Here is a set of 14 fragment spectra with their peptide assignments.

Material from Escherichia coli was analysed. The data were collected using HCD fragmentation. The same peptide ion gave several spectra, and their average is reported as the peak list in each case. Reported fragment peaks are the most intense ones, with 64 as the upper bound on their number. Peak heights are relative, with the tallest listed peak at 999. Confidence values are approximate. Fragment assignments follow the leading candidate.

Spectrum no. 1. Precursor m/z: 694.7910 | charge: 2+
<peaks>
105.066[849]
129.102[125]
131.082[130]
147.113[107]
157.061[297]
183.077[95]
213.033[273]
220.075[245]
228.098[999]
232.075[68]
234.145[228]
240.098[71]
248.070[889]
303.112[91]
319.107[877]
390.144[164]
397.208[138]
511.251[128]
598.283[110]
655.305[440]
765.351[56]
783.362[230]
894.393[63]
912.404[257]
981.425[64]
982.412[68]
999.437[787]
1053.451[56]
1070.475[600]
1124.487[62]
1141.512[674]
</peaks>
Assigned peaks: 147.113 -> y1 +K, 234.145 -> y2 +S, 397.208 -> y3 +Y, 511.251 -> y4 +N, 598.283 -> y5 +S, 655.305 -> y6 +G, 783.362 -> y7 +Q, 912.404 -> y8 +E, 999.437 -> y9 +S, 1070.475 -> y10 +A, 1141.512 -> y11 +A, 248.070 -> b2 +SC(cam), 319.107 -> b3 +A, 390.144 -> b4 +A, 129.102 -> y1-18, 765.351 -> y7-18, 894.393 -> y8-18, 981.425 -> y9-18, 982.412 -> y9-17, 1053.451 -> y10-17, 1124.487 -> y11-17, 220.075 -> a2, 232.075 -> internal C(cam)A, 303.112 -> internal C(cam)AA
Top hit: SC(cam)AASEQGSNYSK
Estimated confidence: 0.99
Taxon: Escherichia coli

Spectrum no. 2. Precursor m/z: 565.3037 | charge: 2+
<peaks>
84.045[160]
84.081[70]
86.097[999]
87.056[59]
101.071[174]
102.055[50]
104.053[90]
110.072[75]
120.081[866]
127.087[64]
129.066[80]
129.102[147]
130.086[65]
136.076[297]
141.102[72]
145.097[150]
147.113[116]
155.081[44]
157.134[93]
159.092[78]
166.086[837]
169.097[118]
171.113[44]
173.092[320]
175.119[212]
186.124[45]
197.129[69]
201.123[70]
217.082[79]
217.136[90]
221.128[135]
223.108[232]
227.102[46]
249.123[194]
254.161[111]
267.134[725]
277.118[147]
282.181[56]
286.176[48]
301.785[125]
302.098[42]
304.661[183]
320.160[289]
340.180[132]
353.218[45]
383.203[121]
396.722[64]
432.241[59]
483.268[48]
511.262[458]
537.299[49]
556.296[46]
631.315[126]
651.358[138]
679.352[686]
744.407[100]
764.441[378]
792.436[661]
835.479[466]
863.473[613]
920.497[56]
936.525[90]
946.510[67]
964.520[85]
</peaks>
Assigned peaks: 166.086 -> y1 +F, 267.134 -> y2 +T, 254.161 -> b2 +RP, 383.203 -> b3 +E, 511.262 -> b4 +Q, 304.661 -> b5^2 +P, 679.352 -> b6 +A, 340.180 -> b6^2, 792.436 -> b7 +L, 396.722 -> b7^2, 863.473 -> b8 +A, 432.241 -> b8^2, 964.520 -> b9 +T, 249.123 -> y2-18, 320.160 -> y3-18, 946.510 -> b9-18, 483.268 -> a4, 651.358 -> a6, 764.441 -> a7, 835.479 -> a8, 936.525 -> a9, 556.296 -> prec-18^2, 141.102 -> internal PA-28, 145.097 -> internal AT-28, 155.081 -> internal AT-18, 169.097 -> internal PA, 173.092 -> internal AT, 227.102 -> internal PE, 282.181 -> internal PAL, 286.176 -> internal LAT, 353.218 -> internal PALA, 84.045 -> immonium E-18, 86.097 -> immonium L/I, 101.071 -> immonium Q, 102.055 -> immonium E, 120.081 -> immonium F
Top hit: RPEQPALATF
Estimated confidence: 0.99
Taxon: Escherichia coli

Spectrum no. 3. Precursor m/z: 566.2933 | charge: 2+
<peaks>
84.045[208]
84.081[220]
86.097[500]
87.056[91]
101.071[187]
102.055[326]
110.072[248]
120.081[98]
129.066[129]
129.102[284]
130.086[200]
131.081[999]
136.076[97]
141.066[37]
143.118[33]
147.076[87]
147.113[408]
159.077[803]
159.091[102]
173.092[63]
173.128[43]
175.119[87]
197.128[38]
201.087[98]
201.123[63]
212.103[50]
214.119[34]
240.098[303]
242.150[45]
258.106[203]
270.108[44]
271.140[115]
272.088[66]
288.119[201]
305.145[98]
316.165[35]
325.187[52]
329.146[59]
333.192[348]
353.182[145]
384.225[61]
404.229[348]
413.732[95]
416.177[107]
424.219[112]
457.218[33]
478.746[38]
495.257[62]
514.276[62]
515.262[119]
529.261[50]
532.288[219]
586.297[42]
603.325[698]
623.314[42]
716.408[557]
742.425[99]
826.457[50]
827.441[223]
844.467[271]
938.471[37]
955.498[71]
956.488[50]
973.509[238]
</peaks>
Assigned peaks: 147.113 -> y1 +K, 333.192 -> y2 +W, 404.229 -> y3 +A, 532.288 -> y4 +Q, 603.325 -> y5 +A, 716.408 -> y6 +L, 844.467 -> y7 +Q, 973.509 -> y8 +E, 159.077 -> b2 +SA, 288.119 -> b3 +E, 416.177 -> b4 +Q, 529.261 -> b5 +L, 129.102 -> y1-18, 130.086 -> y1-17, 316.165 -> y2-17, 514.276 -> y4-18, 515.262 -> y4-17, 586.297 -> y5-17, 827.441 -> y7-17, 955.498 -> y8-18, 956.488 -> y8-17, 478.746 -> y8-17^2, 141.066 -> b2-18, 270.108 -> b3-18, 131.081 -> a2, 173.092 -> internal AE-28, 201.087 -> internal AE, 240.098 -> internal EQ-18, 242.150 -> internal QL, 258.106 -> internal EQ, 271.140 -> internal AQA, 329.146 -> internal AEQ, 384.225 -> internal LAQA, 457.218 -> internal AQAW, 84.045 -> immonium E-18, 84.081 -> immonium K-17, 86.097 -> immonium L/I, 101.071 -> immonium Q, 102.055 -> immonium E, 159.091 -> immonium W
Top hit: SAEQLAQAWK
Estimated confidence: 0.99
Taxon: Escherichia coli

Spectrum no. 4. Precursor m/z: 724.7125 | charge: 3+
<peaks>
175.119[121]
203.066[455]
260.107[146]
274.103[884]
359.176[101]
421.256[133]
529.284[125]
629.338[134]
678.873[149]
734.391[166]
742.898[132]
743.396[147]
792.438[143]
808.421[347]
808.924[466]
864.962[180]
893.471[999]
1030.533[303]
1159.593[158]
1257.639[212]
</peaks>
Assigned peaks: 175.119 -> y1 +R, 421.256 -> y3 +VF, 792.438 -> y7, 1030.533 -> y9 +HT, 629.338 -> y11^2 +VQ, 678.873 -> y12^2 +V, 742.898 -> y13^2 +Q, 808.421 -> y14^2 +M, 864.962 -> y15^2 +L, 203.066 -> b2 +SD, 274.103 -> b3 +A, 734.391 -> y13-17^2, 260.107 -> internal MQ, 359.176 -> internal MQV, 743.396 -> y13^2 iso1, 808.924 -> y14^2 iso1
Top hit: SDALGLMQVVQHTAGKDVFR
Estimated confidence: 0.99
Taxon: Escherichia coli

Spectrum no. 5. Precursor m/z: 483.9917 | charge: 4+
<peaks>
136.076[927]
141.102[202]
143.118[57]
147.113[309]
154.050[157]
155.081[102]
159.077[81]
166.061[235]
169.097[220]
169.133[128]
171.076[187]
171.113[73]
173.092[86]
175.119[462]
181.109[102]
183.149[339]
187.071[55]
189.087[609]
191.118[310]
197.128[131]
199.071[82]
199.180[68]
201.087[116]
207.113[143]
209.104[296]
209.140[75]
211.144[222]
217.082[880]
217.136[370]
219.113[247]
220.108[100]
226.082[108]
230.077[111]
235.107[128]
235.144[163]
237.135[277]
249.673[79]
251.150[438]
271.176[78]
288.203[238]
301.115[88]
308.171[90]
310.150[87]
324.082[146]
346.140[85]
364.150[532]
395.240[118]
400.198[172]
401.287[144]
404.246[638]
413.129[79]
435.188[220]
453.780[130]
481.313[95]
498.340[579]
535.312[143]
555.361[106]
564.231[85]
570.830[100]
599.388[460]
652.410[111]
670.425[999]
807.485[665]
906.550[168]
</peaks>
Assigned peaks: 175.119 -> y1 +R, 288.203 -> y2 +I, 401.287 -> y3 +L, 498.340 -> y4 +P, 249.673 -> y4^2, 599.388 -> y5 +T, 670.425 -> y6 +A, 807.485 -> y7 +H, 404.246 -> y7^2, 906.550 -> y8 +V, 453.780 -> y8^2, 535.312 -> y9^2 +Y, 570.830 -> y10^2 +A, 217.082 -> b2 +SE, 364.150 -> b3 +F, 435.188 -> b4 +A, 564.231 -> b5 +E, 271.176 -> y2-17, 481.313 -> y4-17, 652.410 -> y6-18, 395.240 -> y7-18^2, 199.071 -> b2-18, 346.140 -> b3-18, 189.087 -> a2, 155.081 -> internal AT-18, 159.077 -> internal DA-28, 173.092 -> internal AT, 181.109 -> internal HA-28, 183.149 -> internal PL-28, 187.071 -> internal DA, 191.118 -> internal FA-28, 201.087 -> internal AE, 207.113 -> internal AY-28, 209.104 -> internal HA, 209.140 -> internal VH-28, 211.144 -> internal PL, 219.113 -> internal FA, 230.077 -> internal ND, 235.107 -> internal AY, 237.135 -> internal VH, 301.115 -> internal NDA, 308.171 -> internal VHA, 310.150 -> internal HAT, 400.198 -> internal YVH, 136.076 -> immonium Y
Top hit: SEFAENDAYVHATPLIR
Estimated confidence: 0.99
Taxon: Escherichia coli

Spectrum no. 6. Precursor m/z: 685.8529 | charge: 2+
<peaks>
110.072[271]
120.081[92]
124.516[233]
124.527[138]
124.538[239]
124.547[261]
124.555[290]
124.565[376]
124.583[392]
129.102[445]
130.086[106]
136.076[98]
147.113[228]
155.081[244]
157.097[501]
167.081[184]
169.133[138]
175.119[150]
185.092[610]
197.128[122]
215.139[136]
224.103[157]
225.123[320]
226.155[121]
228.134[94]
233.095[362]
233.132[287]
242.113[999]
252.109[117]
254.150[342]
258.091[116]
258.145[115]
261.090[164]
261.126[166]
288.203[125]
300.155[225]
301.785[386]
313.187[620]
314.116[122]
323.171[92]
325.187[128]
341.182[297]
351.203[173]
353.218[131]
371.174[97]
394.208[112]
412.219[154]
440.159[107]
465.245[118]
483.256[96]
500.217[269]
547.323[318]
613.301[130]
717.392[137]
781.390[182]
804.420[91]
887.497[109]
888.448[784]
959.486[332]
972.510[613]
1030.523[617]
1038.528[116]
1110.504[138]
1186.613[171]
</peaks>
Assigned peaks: 147.113 -> y1 +K, 888.448 -> y7, 959.486 -> y8 +A, 1030.523 -> y9 +A, 1186.613 -> y11 +GV, 185.092 -> b2 +SP, 242.113 -> b3 +G, 341.182 -> b4 +V, 412.219 -> b5 +A, 483.256 -> b6 +A, 129.102 -> y1-18, 130.086 -> y1-17, 258.145 -> y2-18, 167.081 -> b2-18, 224.103 -> b3-18, 323.171 -> b4-18, 394.208 -> b5-18, 465.245 -> b6-18, 157.097 -> a2, 313.187 -> a4, 228.134 -> internal GVA, 254.150 -> internal PGV, 325.187 -> internal PGVA, 371.174 -> internal PC(cam)L, 500.217 -> internal PC(cam)LE, 613.301 -> internal PC(cam)LEI
Top hit: SPGVAAPC(cam)LEIEK
Estimated confidence: 0.99
Taxon: Escherichia coli

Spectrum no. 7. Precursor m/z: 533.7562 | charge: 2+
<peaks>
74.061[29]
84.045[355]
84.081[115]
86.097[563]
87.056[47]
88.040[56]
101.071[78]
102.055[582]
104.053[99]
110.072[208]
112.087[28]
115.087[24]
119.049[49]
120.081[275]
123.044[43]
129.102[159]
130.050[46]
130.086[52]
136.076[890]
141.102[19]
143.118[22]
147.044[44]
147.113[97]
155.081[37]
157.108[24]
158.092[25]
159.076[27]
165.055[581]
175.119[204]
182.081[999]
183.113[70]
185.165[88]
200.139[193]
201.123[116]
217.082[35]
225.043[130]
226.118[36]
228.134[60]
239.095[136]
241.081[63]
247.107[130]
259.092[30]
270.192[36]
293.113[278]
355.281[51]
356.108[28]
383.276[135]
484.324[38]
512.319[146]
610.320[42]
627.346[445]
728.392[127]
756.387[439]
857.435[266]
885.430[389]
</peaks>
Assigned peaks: 182.081 -> y1 +Y, 270.192 -> b2 +RL, 383.276 -> b3 +I, 512.319 -> b4 +E, 627.346 -> b5 +D, 756.387 -> b6 +E, 885.430 -> b7 +E, 293.113 -> y2-18, 610.320 -> b5-17, 355.281 -> a3, 484.324 -> a4, 728.392 -> a6, 857.435 -> a7, 241.081 -> internal EE-18, 259.092 -> internal EE, 84.045 -> immonium E-18, 86.097 -> immonium L/I, 88.040 -> immonium D, 102.055 -> immonium E, 112.087 -> immonium R-17, 136.076 -> immonium Y
Top hit: RLIEDEEY
Estimated confidence: 0.99
Taxon: Escherichia coli

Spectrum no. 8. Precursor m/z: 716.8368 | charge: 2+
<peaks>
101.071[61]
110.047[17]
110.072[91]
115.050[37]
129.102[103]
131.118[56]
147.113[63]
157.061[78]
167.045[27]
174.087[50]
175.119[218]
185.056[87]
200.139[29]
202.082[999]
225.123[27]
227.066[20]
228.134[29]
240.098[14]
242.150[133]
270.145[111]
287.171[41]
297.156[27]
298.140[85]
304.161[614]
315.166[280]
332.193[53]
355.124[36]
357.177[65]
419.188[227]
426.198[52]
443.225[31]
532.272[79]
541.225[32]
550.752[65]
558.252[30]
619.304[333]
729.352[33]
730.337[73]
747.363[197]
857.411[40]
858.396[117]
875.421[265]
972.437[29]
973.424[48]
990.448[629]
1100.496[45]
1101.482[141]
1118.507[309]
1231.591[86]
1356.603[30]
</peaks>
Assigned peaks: 175.119 -> y1 +R, 304.161 -> y2 +E, 419.188 -> y3 +D, 532.272 -> y4 +I, 619.304 -> y5 +S, 747.363 -> y6 +Q, 875.421 -> y7 +Q, 990.448 -> y8 +D, 1118.507 -> y9 +Q, 1231.591 -> y10 +L, 202.082 -> b2 +SN, 315.166 -> b3 +L, 443.225 -> b4 +Q, 558.252 -> b5 +D, 729.352 -> y6-18, 730.337 -> y6-17, 857.411 -> y7-18, 858.396 -> y7-17, 972.437 -> y8-18, 973.424 -> y8-17, 1100.496 -> y9-18, 1101.482 -> y9-17, 550.752 -> y9-18^2, 185.056 -> b2-17, 297.156 -> b3-18, 298.140 -> b3-17, 426.198 -> b4-17, 541.225 -> b5-17, 174.087 -> a2, 287.171 -> a3, 200.139 -> internal NL-28, 228.134 -> internal NL, 242.150 -> internal LQ, 357.177 -> internal LQD, 101.071 -> immonium Q
Top hit: SNLQDQQSIDER
Estimated confidence: 0.99
Taxon: Escherichia coli

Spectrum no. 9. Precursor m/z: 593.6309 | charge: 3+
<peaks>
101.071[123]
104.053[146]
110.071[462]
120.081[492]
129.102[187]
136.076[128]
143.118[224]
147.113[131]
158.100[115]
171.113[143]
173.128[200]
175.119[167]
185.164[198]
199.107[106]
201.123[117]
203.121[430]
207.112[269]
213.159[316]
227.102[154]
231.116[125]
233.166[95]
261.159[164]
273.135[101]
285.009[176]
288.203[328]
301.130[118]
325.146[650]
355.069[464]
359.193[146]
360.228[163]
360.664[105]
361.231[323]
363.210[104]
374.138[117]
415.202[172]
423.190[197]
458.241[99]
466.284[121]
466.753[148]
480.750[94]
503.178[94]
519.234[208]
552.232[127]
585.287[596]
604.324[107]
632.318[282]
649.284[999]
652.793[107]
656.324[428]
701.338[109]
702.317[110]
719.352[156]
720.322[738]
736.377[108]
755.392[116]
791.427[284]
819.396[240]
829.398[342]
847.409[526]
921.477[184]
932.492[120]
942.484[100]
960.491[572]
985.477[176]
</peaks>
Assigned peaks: 147.113 -> y1 +K, 423.190 -> y3 +M(ox)E, 552.232 -> y4 +E, 649.284 -> y5 +P, 325.146 -> y5^2, 720.322 -> y6 +A, 360.664 -> y6^2, 819.396 -> y7 +V, 519.234 -> b4, 632.318 -> b5 +L, 719.352 -> b6 +S, 847.409 -> b7 +Q, 960.491 -> b8 +L, 480.750 -> b8^2, 129.102 -> y1-18, 359.193 -> y3-64, 585.287 -> y5-64, 656.324 -> y6-64, 702.317 -> y6-18, 755.392 -> y7-64, 701.338 -> b6-18, 829.398 -> b7-18, 415.202 -> b7-18^2, 942.484 -> b8-18, 207.112 -> a2, 604.324 -> a5, 932.492 -> a8, 143.118 -> internal VA-28, 171.113 -> internal VA, 173.128 -> internal LS-28, 185.164 -> internal LV-28, 199.107 -> internal PE-28, 201.123 -> internal LS, 213.159 -> internal LV, 227.102 -> internal PE, 374.138 -> internal PEM(ox), 503.178 -> internal PEM(ox)E, 101.071 -> immonium Q, 104.053 -> immonium M, 110.071 -> immonium H, 120.081 -> immonium F
Top hit: SFFHLSQLVAPEM(ox)EK
Estimated confidence: 0.99
Taxon: Escherichia coli

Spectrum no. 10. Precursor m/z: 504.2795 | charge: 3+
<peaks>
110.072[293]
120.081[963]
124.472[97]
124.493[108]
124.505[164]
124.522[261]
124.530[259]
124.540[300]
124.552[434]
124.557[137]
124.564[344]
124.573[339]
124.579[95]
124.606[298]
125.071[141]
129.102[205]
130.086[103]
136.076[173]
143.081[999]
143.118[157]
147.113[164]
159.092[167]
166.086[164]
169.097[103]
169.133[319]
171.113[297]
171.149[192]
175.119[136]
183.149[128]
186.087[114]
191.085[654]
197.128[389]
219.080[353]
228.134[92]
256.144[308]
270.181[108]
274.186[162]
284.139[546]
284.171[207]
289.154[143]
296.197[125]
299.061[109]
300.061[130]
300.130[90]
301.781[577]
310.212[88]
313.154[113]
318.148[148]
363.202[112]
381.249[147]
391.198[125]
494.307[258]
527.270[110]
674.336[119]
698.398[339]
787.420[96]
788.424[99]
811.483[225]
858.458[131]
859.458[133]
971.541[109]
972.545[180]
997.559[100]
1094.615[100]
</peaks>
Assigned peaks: 147.113 -> y1 +K, 284.171 -> y2 +H, 494.307 -> y4 +PL, 698.398 -> y6 +GF, 811.483 -> y7 +I, 997.559 -> y8 +W, 1094.615 -> y9 +P, 219.080 -> b2 +SM, 318.148 -> b3 +V, 129.102 -> y1-18, 130.086 -> y1-17, 191.085 -> a2, 296.197 -> internal VVP, 110.072 -> immonium H, 120.081 -> immonium F, 159.092 -> immonium W
Top hit: SMVVPWIGFPLHK
Estimated confidence: 0.99
Taxon: Escherichia coli

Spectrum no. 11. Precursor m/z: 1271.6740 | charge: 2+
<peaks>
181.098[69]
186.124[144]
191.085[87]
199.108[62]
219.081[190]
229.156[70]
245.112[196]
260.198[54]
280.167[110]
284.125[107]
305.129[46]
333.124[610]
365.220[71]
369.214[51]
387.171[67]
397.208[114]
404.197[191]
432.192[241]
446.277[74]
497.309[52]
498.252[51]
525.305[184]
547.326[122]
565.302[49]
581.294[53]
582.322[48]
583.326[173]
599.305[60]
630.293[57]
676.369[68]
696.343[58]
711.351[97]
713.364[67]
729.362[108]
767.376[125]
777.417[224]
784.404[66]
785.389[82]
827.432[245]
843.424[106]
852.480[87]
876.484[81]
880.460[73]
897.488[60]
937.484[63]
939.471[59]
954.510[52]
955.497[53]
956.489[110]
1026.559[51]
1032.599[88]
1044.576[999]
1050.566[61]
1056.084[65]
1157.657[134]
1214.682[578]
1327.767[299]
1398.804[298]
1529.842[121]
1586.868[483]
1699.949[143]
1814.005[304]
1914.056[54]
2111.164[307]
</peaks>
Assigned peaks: 260.198 -> y2 +IK, 446.277 -> y3 +W, 547.326 -> y4 +T, 676.369 -> y5 +E, 777.417 -> y6 +T, 876.484 -> y7 +V, 1044.576 -> y9 +PA, 1157.657 -> y10 +L, 1214.682 -> y11 +G, 1327.767 -> y12 +L, 1398.804 -> y13 +A, 1529.842 -> y14 +M, 1586.868 -> y15 +G, 1699.949 -> y16 +L, 1814.005 -> y17 +N, 2111.164 -> y20 +PTV, 1056.084 -> y20^2, 219.081 -> b2 +SM, 333.124 -> b3 +N, 432.192 -> b4 +V, 630.293 -> b6 +PT, 729.362 -> b7 +V, 956.489 -> b9 +NL, 1026.559 -> y9-18, 711.351 -> b7-18, 939.471 -> b9-17, 191.085 -> a2, 305.129 -> a3, 404.197 -> a4, 181.098 -> internal PT-18, 199.108 -> internal PT, 369.214 -> internal PAVT, 498.252 -> internal PAVTE, 525.305 -> internal PTVNL, 582.322 -> internal PTVNLG, 599.305 -> internal PAVTET
Top hit: SMNVPTVNLGMALGLPAVTETWIK
Estimated confidence: 0.99
Taxon: Escherichia coli

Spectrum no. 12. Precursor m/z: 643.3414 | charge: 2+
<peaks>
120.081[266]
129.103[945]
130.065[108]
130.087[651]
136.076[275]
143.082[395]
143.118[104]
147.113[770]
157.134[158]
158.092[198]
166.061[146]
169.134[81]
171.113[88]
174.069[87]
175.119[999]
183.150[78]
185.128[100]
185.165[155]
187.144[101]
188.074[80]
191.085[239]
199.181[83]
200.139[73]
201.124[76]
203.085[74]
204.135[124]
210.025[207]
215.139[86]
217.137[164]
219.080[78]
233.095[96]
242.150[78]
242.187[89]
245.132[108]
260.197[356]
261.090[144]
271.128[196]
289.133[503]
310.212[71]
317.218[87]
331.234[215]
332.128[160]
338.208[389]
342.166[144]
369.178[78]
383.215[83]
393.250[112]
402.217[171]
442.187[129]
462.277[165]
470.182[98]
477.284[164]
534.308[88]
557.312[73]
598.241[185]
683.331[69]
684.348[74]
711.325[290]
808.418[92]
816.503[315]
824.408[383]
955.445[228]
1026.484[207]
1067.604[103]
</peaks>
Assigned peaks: 147.113 -> y1 +K, 260.197 -> y2 +L, 331.234 -> y3 +A, 462.277 -> y4 +M, 816.503 -> y8, 477.284 -> y9^2 +H, 1067.604 -> y11 +GG, 534.308 -> y11^2, 219.080 -> b2 +SM, 470.182 -> b5 +GGH, 598.241 -> b7 +GA, 711.325 -> b8 +L, 824.408 -> b9 +I, 955.445 -> b10 +M, 1026.484 -> b11 +A, 129.103 -> y1-18, 130.087 -> y1-17, 242.187 -> y2-18, 191.085 -> a2, 442.187 -> a5, 683.331 -> a8, 242.150 -> internal GAL
Top hit: SMGGHGALIMALK
Estimated confidence: 0.99
Taxon: Escherichia coli

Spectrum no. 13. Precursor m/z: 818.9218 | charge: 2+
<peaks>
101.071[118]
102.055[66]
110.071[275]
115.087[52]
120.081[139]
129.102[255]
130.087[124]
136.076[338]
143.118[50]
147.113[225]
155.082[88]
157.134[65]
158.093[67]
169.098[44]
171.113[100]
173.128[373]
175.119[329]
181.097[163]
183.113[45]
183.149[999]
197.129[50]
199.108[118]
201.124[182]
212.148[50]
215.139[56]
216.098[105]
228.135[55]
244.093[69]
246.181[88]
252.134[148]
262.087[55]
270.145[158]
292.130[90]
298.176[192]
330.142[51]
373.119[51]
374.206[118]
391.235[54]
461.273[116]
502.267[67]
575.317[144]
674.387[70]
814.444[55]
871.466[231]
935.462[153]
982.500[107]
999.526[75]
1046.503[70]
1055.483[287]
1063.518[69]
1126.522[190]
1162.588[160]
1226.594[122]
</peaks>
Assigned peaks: 147.113 -> y1 +K, 246.181 -> y2 +V, 461.273 -> y4 +SQ, 575.317 -> y5 +N, 674.387 -> y6 +V, 935.462 -> y9 +GGM(ox), 1063.518 -> y10 +Q, 1226.594 -> y11 +Y, 201.124 -> b2 +SL, 298.176 -> b3 +P, 129.102 -> y1-18, 130.087 -> y1-17, 814.444 -> y8-64, 871.466 -> y9-64, 999.526 -> y10-64, 1046.503 -> y10-17, 1162.588 -> y11-64, 183.113 -> b2-18, 173.128 -> a2, 262.087 -> internal GGM(ox), 330.142 -> internal NSQ, 374.206 -> internal PIY, 502.267 -> internal PIYQ, 101.071 -> immonium Q, 136.076 -> immonium Y
Top hit: SLPIYQGGM(ox)VNSQVK
Estimated confidence: 0.99
Taxon: Escherichia coli

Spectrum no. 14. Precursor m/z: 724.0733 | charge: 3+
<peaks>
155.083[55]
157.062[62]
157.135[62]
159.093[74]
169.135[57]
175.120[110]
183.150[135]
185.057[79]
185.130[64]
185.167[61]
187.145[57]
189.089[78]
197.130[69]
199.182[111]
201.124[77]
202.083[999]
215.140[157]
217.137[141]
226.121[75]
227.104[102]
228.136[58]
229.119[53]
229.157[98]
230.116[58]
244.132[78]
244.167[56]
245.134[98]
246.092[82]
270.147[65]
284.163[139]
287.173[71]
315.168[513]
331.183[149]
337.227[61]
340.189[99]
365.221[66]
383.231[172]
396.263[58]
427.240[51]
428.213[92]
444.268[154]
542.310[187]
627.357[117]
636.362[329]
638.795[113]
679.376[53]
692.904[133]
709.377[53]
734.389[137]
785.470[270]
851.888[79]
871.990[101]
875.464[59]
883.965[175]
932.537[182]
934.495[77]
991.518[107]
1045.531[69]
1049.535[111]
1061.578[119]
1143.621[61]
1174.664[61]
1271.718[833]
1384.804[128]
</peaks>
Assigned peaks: 785.470 -> y7, 932.537 -> y8 +F, 1061.578 -> y9 +E, 1174.664 -> y10 +L, 1271.718 -> y11 +P, 636.362 -> y11^2, 1384.804 -> y12 +L, 692.904 -> y12^2, 871.990 -> y16^2, 202.083 -> b2 +SN, 315.168 -> b3 +L, 627.357 -> y11-18^2, 185.057 -> b2-17, 287.173 -> a3, 201.124 -> internal VT, 217.137 -> internal FP-28, 226.121 -> internal PQ, 228.136 -> internal NL, 245.134 -> internal FP, 246.092 -> internal GMG, 340.189 -> internal PLE
Top hit: SNLIGMGILPLEFPQGVTRK
Estimated confidence: 0.90
Taxon: Escherichia coli